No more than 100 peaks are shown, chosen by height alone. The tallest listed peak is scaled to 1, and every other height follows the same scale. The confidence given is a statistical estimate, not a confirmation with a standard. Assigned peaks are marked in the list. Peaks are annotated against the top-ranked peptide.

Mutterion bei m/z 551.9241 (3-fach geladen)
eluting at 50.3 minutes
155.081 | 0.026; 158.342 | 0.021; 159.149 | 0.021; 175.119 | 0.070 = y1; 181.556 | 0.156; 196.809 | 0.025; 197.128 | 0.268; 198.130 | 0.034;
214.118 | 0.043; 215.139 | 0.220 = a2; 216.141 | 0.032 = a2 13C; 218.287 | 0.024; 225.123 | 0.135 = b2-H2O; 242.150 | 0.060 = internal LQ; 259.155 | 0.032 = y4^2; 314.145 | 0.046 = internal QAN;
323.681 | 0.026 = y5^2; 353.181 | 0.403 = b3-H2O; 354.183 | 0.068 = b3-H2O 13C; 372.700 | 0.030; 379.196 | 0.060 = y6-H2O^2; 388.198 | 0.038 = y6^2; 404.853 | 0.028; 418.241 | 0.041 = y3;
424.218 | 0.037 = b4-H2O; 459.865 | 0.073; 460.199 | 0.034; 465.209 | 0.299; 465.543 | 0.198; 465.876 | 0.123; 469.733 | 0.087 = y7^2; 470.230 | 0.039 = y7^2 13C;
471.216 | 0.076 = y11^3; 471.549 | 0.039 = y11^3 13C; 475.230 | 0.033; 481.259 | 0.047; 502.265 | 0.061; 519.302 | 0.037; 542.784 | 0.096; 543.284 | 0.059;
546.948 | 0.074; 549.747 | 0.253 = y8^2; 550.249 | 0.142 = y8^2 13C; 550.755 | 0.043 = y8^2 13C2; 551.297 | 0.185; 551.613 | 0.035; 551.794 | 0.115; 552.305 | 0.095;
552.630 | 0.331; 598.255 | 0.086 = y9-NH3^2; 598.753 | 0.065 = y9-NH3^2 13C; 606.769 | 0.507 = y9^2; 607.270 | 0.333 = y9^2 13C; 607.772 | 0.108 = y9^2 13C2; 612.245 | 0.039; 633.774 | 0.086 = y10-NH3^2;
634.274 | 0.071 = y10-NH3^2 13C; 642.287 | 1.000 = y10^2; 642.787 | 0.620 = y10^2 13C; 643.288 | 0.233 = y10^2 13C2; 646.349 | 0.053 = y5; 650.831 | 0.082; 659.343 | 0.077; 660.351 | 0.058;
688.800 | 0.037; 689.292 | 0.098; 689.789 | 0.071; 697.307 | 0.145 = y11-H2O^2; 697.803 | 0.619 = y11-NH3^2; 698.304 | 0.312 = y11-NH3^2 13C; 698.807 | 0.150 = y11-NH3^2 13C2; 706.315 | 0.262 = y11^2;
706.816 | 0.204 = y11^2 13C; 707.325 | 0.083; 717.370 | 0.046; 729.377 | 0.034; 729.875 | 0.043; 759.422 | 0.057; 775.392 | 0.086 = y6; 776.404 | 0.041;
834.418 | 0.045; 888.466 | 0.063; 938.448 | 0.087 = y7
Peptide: ELQANC(cam)YEEVKDR [0.99]
Modifications: carbamidomethylation on C6
Molecular formula: C68H108N20O26S
Precursor error: +2.4 ppm
Cleavages seen: 10 of 12
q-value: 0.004
Taxon: Mus musculus
Measured neutral mass: 1652.750 Da
Peptide ends: one end was not made by the enzyme
Residues whose order the peaks leave open: E1-L2, K11-D12

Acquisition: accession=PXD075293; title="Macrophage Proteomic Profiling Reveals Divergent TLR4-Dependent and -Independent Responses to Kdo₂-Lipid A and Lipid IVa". The analysed material came from Mus musculus. Experimental condition: strain: immortalized bone-marrow-derived macrophages (iBMDM); material: cells; genotype: AOAH knockout; treatment: Pam3CSK4 priming then transfected Kdo2-lipid A (double stimulation); time: 6 h priming then 24 h transfection. Digestion: trypsin. The spectra come from LTQ Orbitrap Elite, and fragmentation was by HCD.